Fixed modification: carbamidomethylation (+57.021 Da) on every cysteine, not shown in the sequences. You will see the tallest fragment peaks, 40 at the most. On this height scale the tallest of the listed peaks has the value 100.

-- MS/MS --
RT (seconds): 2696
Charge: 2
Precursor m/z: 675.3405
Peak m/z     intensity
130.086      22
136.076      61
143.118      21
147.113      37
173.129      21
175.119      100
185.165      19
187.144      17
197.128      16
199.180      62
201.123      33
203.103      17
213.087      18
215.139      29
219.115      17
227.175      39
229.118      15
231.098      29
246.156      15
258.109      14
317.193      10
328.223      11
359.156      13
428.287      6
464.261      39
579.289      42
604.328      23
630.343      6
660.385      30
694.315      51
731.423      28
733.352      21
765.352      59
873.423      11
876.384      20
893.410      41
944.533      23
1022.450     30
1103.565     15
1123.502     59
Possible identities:
  LLTEQADDFAAR, confident
Modified residues: none
Calculated monoisotopic mass: 1348.6623 Da
Error: +3.1 ppm
Matched intensity: 64%
Backbone bonds with an ion: 10 of 11
Order taken from the database: none
Fragment assignments:
- y1, 175.119
- int(LT-CO), 187.144
- int(LT-H2O), 197.128
- a2, 199.180
- int(TE-CO), 203.103
- int(TE-H2O), 213.087
- int(LT), 215.139
- b2, 227.175
- int(TE), 231.098
- y2, 246.156
- int(EQ), 258.109
- y3, 317.193
- b3, 328.223
- int(TEQ), 359.156
- y4, 464.261
- y5, 579.289
- y6, 694.315
- y7, 765.352
- y8-NH3, 876.384
- y8, 893.410
- y9, 1022.450
- y10, 1123.502

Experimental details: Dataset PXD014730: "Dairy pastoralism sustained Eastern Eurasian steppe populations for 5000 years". Ancient dental calculus from individuals at archaeological sites in the Eastern Eurasian steppe was analysed by shotgun proteomics to detect dietary milk proteins. The aim was to date the onset of ruminant and horse dairying across about 5000 years. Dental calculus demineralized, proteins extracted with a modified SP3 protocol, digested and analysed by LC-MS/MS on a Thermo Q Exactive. The sample: organism: Homo sapiens (ancient); material: dental calculus; extract: demineralized, SP3 protein extraction. For digestion, trypsin was used. Acquisition instrument: Q Exactive.